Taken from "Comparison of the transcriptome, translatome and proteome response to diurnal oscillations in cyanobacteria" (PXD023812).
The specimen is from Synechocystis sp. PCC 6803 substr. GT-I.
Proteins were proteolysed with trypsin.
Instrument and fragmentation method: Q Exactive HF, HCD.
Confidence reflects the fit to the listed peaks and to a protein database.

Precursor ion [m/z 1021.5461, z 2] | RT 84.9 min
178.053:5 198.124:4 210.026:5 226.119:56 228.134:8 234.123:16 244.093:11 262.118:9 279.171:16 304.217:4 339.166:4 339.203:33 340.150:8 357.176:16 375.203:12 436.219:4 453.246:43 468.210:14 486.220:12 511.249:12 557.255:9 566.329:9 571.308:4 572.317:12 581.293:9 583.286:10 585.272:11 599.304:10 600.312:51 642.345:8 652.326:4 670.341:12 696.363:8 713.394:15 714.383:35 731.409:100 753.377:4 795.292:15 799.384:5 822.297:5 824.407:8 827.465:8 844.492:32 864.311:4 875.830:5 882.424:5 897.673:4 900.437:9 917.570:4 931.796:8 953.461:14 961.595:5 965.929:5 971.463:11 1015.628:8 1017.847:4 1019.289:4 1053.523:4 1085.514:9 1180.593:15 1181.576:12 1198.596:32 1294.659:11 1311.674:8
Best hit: ELDQLAETANILPQLNFL, probability 0.99
Elemental formula: C92H148N22O30 | Precursor mass error: +2.2 ppm | Intensity explained: 77% | Bond coverage: 10 of 17 | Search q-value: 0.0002 | Taxon: Synechocystis sp. | Measured neutral mass: 2041.078 Da | Order taken from the database: E1-Q4, P13-N16, F17-L18
Fragment matches:
y(2) 279.171
y(6) 731.409
y(7) 844.492
b(4) 486.220
b(5) 599.304
b(6) 670.341
b(7) 799.384
b(8) 900.437
b(9) 971.463
b(10) 1085.514
b(11) 1198.596
b(12) 1311.674
y(3)-18 375.203
y(6)-17 714.383
y(7)-17 827.465
b(3)-18 340.150
b(4)-18 468.210
b(5)-18 581.293
b(6)-18 652.326
b(8)-18 882.424
b(9)-18 953.461
b(11)-18 1180.593
b(11)-17 1181.576
b(12)-17 1294.659
a(5) 571.308
a(6) 642.345
PQ-28 internal 198.124
PQ internal 226.119
NI internal 228.134
NF-28 internal 234.123
DQ internal 244.093
NF internal 262.118
LPQ internal 339.203
LDQ internal 357.176
PQLN internal 453.246
PQLNF internal 600.312